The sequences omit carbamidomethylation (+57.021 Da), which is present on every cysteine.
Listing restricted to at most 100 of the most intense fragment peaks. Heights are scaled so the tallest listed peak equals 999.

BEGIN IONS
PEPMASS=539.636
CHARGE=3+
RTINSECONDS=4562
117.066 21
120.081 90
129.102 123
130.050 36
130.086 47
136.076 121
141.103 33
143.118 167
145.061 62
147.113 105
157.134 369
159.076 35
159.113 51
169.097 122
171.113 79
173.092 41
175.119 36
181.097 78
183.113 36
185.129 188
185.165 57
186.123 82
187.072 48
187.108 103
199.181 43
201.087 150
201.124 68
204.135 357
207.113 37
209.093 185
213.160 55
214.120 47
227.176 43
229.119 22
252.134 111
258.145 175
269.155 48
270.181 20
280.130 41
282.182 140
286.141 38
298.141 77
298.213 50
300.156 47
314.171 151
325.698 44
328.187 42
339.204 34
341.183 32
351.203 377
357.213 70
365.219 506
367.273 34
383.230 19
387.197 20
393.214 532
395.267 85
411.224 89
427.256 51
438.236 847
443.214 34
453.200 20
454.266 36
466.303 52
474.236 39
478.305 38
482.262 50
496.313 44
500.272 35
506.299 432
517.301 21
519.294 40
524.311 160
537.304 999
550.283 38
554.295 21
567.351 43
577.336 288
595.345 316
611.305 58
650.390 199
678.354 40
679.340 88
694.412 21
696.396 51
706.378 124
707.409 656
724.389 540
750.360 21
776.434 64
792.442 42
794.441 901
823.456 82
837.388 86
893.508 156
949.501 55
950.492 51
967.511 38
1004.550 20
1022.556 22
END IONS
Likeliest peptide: EPAILAEVSGIVSFGK (firm, 99%)
Modifications: none | Share of listed intensity explained: 84% | From protein: DNA-directed RNA polymerase subunit beta' (rpoC, Q7N9A3) | Location: 1152-1167 | Organism: Photorhabdus laumondii | Order taken from the database: E1-A3
Ions assigned:
- 117.066: int SG-CO
- 120.081: F immonium
- 129.102: y_1-H2O
- 130.086: y_1-NH3
- 141.103: int PA-CO
- 143.118: int GI-CO
- 145.061: int SG
- 147.113: y_1
- 157.134: int AI-CO
- 169.097: int PA
- 171.113: int GI
- 173.092: int AE-CO
- 185.129: int AI
- 185.165: int IV-CO
- 186.123: y_2-H2O
- 187.108: y_2-NH3
- 199.181: int IL-CO
- 201.087: int AE
- 201.124: int EV-CO
- 204.135: y_2
- 209.093: b_2-H2O
- 213.160: int IV
- 227.176: int IL
- 229.119: int EV
- 258.145: int SGI
- 269.155: y_5^2+
- 270.181: int GIV
- 280.130: b_3-H2O
- 282.182: int PAI
- 298.141: b_3
- 298.213: int AIL
- 300.156: int AEV
- 314.171: int LAE
- 325.698: y_6^2+
- 351.203: y_3
- 357.213: int VSGI
- 383.230: a_4
- 393.214: b_4-H2O
- 395.267: int PAIL
- 411.224: b_4
- 427.256: int ILAE
- 438.236: y_4
- 466.303: int PAILA
- 496.313: a_5
- 506.299: b_5-H2O
- 519.294: y_5-H2O
- 524.311: b_5
- 537.304: y_5
- 567.351: a_6
- 577.336: b_6-H2O
- 595.345: b_6
- 650.390: y_6
- 696.396: a_7
- 706.378: b_7-H2O
- 707.409: y_7
- 724.389: b_7
- 776.434: y_8-H2O
- 794.441: y_8
- 823.456: b_8
- 893.508: y_9
- 949.501: b_10-H2O
- 950.492: b_10-H2O isotope
- 967.511: b_10
- 1004.550: y_10-H2O
- 1022.556: y_10

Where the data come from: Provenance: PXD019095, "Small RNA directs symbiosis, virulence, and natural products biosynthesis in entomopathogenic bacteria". The specimen is from Photorhabdus laumondii. The proteins had been digested by trypsin. The data come from Q Exactive.